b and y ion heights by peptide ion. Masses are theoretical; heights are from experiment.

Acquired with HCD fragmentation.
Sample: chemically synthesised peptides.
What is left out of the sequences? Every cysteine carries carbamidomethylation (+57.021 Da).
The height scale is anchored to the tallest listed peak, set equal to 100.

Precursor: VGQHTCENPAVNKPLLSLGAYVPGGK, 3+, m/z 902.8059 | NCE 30
```text
147.113: 1 y1,
157.097: 1 b2,
204.134: 5 y2,
261.156: 7 y3,
285.156: 1 b3,
358.208: 100 y4,
422.215: 7 b4,
457.277: 8 y5,
463.693: 7 b8(2+),
512.219: 10 b9(2+),
523.262: 6 b5,
547.738: 13 b10(2+),
597.272: 3 b11(2+),
620.340: 4 y6,
636.372: 4 y13(2+),
683.293: 3 b6,
691.377: 1 y7,
700.419: 1 y14(2+),
718.341: 3 b13(2+),
748.399: 10 y8,
757.440: 1 y15(2+),
766.867: 3 b14(2+),
812.336: 6 b7,
823.409: 1 b15(2+),
861.483: 5 y9,
879.951: 3 b16(2+),
891.020: 3 y18(2+),
926.378: 30 b8,
948.041: 1 y19(2+),
948.515: 11 y10,
1008.520: 1 b19(2+),
1023.431: 3 b9,
1044.039: 3 b20(2+),
1061.599: 6 y11,
1092.578: 2 y21(2+),
1094.468: 16 b10,
1125.570: 5 b21(2+),
1143.102: 3 y22(2+),
1174.683: 1 y12,
1175.105: 4 b22(2+),
1193.537: 19 b11,
1211.631: 1 y23(2+),
1271.736: 30 y13,
1307.580: 10 b12,
1435.675: 1 b13,
1513.874: 3 y15
```

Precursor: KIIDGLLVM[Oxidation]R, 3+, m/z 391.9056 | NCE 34
```text
175.119: 37 y1,
211.115: 10 y3(2+),
242.186: 4 b2,
264.163: 1 b5(2+),
267.657: 10 y4(2+),
322.154: 46 y2,
355.270: 14 b3,
421.223: 100 y3,
527.319: 35 b5,
534.307: 40 y4,
640.403: 30 b6,
753.487: 3 b7
```

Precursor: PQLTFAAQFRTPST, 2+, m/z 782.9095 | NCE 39
```text
120.066: 1 y1,
207.098: 1 y2,
226.119: 100 b2,
304.150: 8 y3,
339.203: 17 b3,
405.198: 5 y4,
440.250: 4 b4,
561.299: 5 y5,
563.288: 1 y10(2+),
631.338: 1 b11(2+),
708.367: 6 y6,
729.393: 1 b7,
836.426: 6 y7,
907.463: 13 y8,
978.500: 15 y9,
1125.569: 16 y10,
1160.621: 1 b10,
1226.616: 17 y11,
1339.700: 14 y12,
1467.759: 2 y13
```

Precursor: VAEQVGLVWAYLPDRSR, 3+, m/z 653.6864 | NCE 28
```text
171.113: 20 b2,
175.119: 4 y1,
267.143: 2 y4(2+),
300.155: 5 b3,
418.252: 4 y3,
428.214: 12 b4,
489.262: 3 y8(2+),
527.282: 4 b5,
582.301: 16 y9(2+),
631.836: 20 y10(2+),
688.378: 8 y11(2+),
716.888: 100 y12(2+),
766.423: 47 y13(2+),
830.452: 29 y14(2+),
894.973: 42 y15(2+),
930.492: 24 y16(2+)
```

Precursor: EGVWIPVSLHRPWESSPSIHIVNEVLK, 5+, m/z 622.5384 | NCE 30
```text
147.113: 29 y1,
187.071: 18 b2,
260.197: 20 y2,
359.265: 4 y3,
472.219: 3 b4,
476.285: 32 y8(2+),
532.827: 3 y9(2+),
585.303: 11 b5,
602.351: 10 y5,
624.869: 14 y11(2+),
664.362: 9 y17(3+),
668.385: 3 y12(2+),
682.346: 8 b18(3+),
682.356: 8 b6,
701.419: 38 y6,
710.048: 26 y18(3+),
711.901: 6 y13(2+),
747.743: 13 y19(3+),
776.753: 100 y20(3+),
779.420: 8 b13(2+),
809.776: 20 y21(3+),
814.503: 31 y7,
836.445: 9 b22(3+),
842.127: 74 y22(3+),
843.941: 3 b14(2+),
917.989: 3 y16(2+),
951.562: 16 y8,
1164.627: 3 y20(2+),
1248.731: 3 y11
```

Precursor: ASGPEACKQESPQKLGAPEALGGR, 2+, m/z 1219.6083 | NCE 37
```text
175.119: 16 y1,
232.140: 7 y2,
289.162: 25 y3,
313.151: 5 b4,
402.246: 14 y4,
442.193: 13 b5,
473.283: 43 y5,
513.230: 13 b6,
602.326: 5 y6,
673.261: 10 b7,
699.378: 100 y7,
770.416: 19 y8,
801.356: 6 b8,
827.437: 91 y9,
883.481: 7 y17(2+),
929.415: 20 b9,
940.521: 61 y10,
963.497: 6 y18(2+),
999.015: 11 y19(2+),
1058.457: 21 b10,
1068.616: 29 y11,
1112.063: 4 y21(2+),
1140.574: 9 y22(2+),
1145.489: 11 b11,
1196.675: 9 y12,
1293.727: 99 y13,
1380.759: 67 y14,
1509.802: 38 y15,
1637.861: 29 y16,
1739.838: 6 b17,
1765.956: 11 y17,
1925.986: 6 y18
```

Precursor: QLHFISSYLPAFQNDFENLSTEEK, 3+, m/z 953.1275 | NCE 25
```text
147.113: 10 y1,
242.150: 1 b2,
276.155: 8 y2,
379.209: 5 b3,
405.198: 9 y3,
488.748: 8 b8(2+),
506.246: 17 y4,
526.277: 5 b4,
545.290: 15 b9(2+),
548.761: 1 y9(2+),
593.278: 37 y5,
593.816: 15 b10(2+),
629.335: 16 b11(2+),
639.361: 10 b5,
663.296: 1 y11(2+),
702.869: 7 b12(2+),
706.362: 8 y6,
726.393: 5 b6,
766.898: 5 b13(2+),
800.860: 14 y13(2+),
813.425: 7 b7,
820.405: 18 y7,
823.920: 3 b14(2+),
881.433: 7 b15(2+),
884.905: 100 y15(2+),
941.447: 16 y16(2+),
949.447: 20 y8,
954.968: 2 b16(2+),
976.489: 32 b8,
1019.489: 2 b17(2+),
1076.510: 2 b18(2+),
1089.573: 91 b9,
1096.516: 20 y9,
1133.052: 5 b19(2+),
1176.568: 3 b20(2+),
1211.543: 17 y10,
1257.663: 16 b11,
1325.586: 32 y11,
1404.731: 6 b12,
1453.644: 14 y12,
1532.790: 2 b13,
1600.713: 7 y13,
1671.750: 3 y14,
1768.802: 8 y15
```

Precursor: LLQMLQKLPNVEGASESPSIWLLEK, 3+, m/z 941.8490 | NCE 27
```text
147.113: 6 y1,
227.175: 25 b2,
276.155: 14 y2,
355.234: 63 b3,
389.239: 25 y3,
486.274: 30 b4,
493.289: 14 y8(2+),
502.324: 20 y4,
536.805: 9 y9(2+),
590.350: 13 b10(2+),
599.359: 30 b5,
639.884: 16 b11(2+),
688.403: 36 y5,
704.405: 7 b12(2+),
727.417: 20 b6,
732.916: 11 b13(2+),
768.434: 11 b14(2+),
773.393: 4 y14(2+),
801.487: 5 y6,
811.950: 5 b15(2+),
822.928: 3 y15(2+),
855.512: 11 b7,
888.519: 8 y7,
919.988: 11 b17(2+),
928.475: 33 y17(2+),
968.596: 81 b8,
985.017: 5 y18(2+),
985.572: 100 y8,
1049.065: 16 y19(2+),
1072.604: 74 y9,
1113.094: 12 y20(2+),
1169.636: 14 y21(2+),
1179.692: 10 b10,
1201.646: 35 y10,
1235.156: 12 y22(2+),
1278.760: 11 b11,
1288.678: 56 y11,
1299.186: 6 y23(2+),
1359.715: 15 y12,
1407.803: 8 b12,
1416.737: 45 y13,
1464.824: 3 b13,
1545.780: 19 y14,
1855.944: 5 y17
```